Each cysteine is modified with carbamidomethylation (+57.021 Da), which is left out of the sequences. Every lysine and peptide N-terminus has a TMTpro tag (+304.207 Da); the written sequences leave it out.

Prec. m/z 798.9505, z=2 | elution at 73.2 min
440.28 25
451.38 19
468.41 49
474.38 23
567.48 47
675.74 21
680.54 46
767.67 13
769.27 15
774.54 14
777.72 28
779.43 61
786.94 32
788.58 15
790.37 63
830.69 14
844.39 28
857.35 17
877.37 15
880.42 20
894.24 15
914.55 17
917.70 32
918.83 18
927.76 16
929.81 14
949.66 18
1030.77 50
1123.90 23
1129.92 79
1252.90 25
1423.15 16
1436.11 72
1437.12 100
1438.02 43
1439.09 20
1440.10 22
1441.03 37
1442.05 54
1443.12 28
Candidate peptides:
#1 YVLSINEEGLR | very strong, 99%
Mods: only the fixed ones; Elemental formula: C65[13C]7H118N16[15N]2O22; Calculated monoisotopic mass: 1595.8844 Da; Matched intensity: 41%; Bonds covered: 7 of 10; Protein: SEC14-like protein 1 (SEC14L1, Q92503); Stretches of unproven order: I5-E7, G9-L10
Fragment matches:
440.28 25 a1
451.38 19 ?
468.41 49 b1
474.38 23 y4
567.48 47 b2
675.74 21 ?
680.54 46 b3
767.67 13 b4
769.27 15 ?
774.54 14 ?
777.72 28 ?
779.43 61 ?
786.94 32 ?
788.58 15 ?
790.37 63 precursor-H2O(2+)
830.69 14 y7
844.39 28 ?
857.35 17 ?
877.37 15 ?
880.42 20 ?
894.24 15 ?
914.55 17 ?
917.70 32 y8
918.83 18 y8+i
927.76 16 ?
929.81 14 ?
949.66 18 ?
1030.77 50 y9
1123.90 23 b7
1129.92 79 y10
1252.90 25 b8
1423.15 16 b10
1436.11 72 ?
1437.12 100 ?
1438.02 43 ?
1439.09 20 ?
1440.10 22 ?
1441.03 37 ?
1442.05 54 ?
1443.12 28 ?

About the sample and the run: Sample origin: Homo sapiens. Human cancer cells treated with alkynylated stereoprobes; labelled proteins enriched and analysed by multiplexed chemoproteomic LC-MS/MS on Orbitrap Fusion/Eclipse. Conditions of this sample: strain: Ramos; material: cells. Digested with trypsin. The fragmentation method was CID. MS2 resolution: low (0.5 m/z tolerance).